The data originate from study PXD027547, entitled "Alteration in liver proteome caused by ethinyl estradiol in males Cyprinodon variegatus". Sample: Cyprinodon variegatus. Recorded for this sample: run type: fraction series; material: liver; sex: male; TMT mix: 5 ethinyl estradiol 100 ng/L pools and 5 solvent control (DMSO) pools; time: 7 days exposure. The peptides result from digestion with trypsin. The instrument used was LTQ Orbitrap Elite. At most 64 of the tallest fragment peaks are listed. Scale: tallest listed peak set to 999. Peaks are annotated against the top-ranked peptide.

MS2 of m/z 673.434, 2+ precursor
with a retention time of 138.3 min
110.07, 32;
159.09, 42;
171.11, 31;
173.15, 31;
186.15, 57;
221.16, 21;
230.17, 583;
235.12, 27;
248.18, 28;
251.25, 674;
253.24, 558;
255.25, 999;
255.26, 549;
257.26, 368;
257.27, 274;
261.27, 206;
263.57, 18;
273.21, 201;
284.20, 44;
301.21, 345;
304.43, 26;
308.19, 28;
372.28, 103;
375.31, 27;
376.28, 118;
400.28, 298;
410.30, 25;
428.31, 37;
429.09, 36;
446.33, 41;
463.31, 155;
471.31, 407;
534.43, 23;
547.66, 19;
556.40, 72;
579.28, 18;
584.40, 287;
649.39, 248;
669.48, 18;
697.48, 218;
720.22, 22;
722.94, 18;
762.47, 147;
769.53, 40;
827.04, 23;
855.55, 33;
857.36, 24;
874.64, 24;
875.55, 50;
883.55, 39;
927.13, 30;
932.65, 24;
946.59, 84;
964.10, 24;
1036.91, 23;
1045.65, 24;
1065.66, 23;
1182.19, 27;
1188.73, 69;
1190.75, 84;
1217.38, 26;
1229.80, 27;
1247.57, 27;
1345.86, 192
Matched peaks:
230.17	tag ion
471.31	b3
301.21	b1
400.28	b2
584.40	b4
649.39	y3
697.48	b5
273.21	a1
1345.86	precursor
463.31	y2
762.47	y4
376.28	y1
372.28	a2
946.59	y6
556.40	a4
875.55	y5
284.20	internal VAL
159.09	immonium W
883.55	b6
669.48	a5
Peptide call: (tmt)-AVALLWSK(tmt) - near certain
Monoisotopic mass: 1344.8535 Da
Matched intensity: 43%
Bond coverage: 7 of 7
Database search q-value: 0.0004
Protein's organism: Cyprinodon variegatus
Measured neutral mass: 1344.853 Da